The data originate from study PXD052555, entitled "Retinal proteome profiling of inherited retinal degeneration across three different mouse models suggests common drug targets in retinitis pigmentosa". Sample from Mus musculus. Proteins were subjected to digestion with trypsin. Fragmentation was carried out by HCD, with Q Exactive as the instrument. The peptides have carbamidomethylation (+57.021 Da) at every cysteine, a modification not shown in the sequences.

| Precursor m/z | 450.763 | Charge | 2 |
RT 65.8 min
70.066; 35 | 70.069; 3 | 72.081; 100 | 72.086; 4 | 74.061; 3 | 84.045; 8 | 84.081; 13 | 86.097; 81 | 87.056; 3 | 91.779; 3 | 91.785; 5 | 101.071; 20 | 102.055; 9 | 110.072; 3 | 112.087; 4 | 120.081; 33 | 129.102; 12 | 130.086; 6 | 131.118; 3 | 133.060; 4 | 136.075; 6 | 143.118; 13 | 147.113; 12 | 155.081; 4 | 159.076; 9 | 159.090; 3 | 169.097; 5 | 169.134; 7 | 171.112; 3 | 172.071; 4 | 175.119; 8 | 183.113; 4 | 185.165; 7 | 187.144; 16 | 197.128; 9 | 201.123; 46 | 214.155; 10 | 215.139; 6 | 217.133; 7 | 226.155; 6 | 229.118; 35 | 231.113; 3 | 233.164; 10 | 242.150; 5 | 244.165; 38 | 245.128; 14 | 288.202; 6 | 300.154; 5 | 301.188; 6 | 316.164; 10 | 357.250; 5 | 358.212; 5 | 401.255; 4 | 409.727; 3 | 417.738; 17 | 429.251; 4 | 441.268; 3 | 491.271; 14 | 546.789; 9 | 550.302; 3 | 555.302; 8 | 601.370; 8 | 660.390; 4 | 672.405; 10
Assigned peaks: 147.113 = y1 +K, 244.165 = y2 +P, 357.250 = y3 +I, 601.370 = y5 +PF, 301.188 = y5^2, 672.405 = y6 +A, 229.118 = b2 +VE, 300.154 = b3 +A, 129.102 = y1-H2O, 130.086 = y1-NH3, 226.155 = y2-H2O, 201.123 = a2, 169.097 = internal AP, 217.133 = internal PF-CO, 245.128 = internal PF, 316.164 = internal APF, 358.212 = internal PFI, 429.251 = internal APFI, 70.066 = immonium P, 72.081 = immonium V, 84.045 = immonium E-H2O, 84.081 = immonium K-NH3, 86.097 = immonium L/I, 102.055 = immonium E, 120.081 = immonium F
Sequence: VEAPFIPK
Probability: 0.99
PTMs: none | Molecular formula: C44H69N9O11 | Calculated mass: 899.5117 Da | Bond coverage: 5 of 7 | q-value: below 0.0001 | Precursor neutral mass: 899.511 Da | Residues the ladder does not order: V1-E2, P4-F5